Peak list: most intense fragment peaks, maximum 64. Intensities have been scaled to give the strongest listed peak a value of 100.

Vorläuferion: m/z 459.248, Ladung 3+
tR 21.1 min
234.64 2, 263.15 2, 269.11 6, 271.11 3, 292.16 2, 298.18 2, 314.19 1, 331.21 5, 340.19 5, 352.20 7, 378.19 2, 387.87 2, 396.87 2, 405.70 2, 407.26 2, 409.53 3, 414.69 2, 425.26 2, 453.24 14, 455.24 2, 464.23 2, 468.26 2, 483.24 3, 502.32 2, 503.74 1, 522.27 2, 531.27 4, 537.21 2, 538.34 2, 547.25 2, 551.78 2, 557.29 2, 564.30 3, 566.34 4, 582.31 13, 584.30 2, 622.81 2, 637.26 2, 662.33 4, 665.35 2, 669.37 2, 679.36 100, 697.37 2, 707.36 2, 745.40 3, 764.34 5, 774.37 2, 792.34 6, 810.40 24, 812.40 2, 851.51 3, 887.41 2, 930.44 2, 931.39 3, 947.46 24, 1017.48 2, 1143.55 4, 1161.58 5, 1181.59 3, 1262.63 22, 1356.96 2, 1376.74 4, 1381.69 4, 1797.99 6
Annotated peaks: y3 +GVR = 331.21, y4 +H = 468.26, y4++ = 234.64, y6 +GG = 582.31, y7 +P = 679.36, y7++ = 340.19, y8 +M = 810.40, y9 +H = 947.46, y11 +TL = 1161.58, y11+++ = 387.87, y12 +T = 1262.63, b5 = 566.34, b6 +M = 697.37, b11++ = 551.78, y3-NH3 = 314.19, y7-NH3 = 662.33, y9-NH3 = 930.44, y10-NH3++ = 522.27, y12-H2O++ = 622.81, b3-H2O = 298.18, a5 = 538.34, a6 = 669.37, parent-H2O+++ = 453.24, TLH internal = 352.20, TLHM internal = 483.24
Candidate: ITTLHMPGGHGVR (99%)
Elemental formula: C59H98N20O16S | Calculated mass: 1374.7190 Da | Cleavages seen: 9 of 12 | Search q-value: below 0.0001 | Precursor neutral mass: 1374.722 Da

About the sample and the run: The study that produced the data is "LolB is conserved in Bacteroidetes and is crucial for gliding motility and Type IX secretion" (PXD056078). This sample is of Flavobacterium johnsoniae origin. The peptides result from digestion with trypsin. The peptides were measured on timsTOF Pro.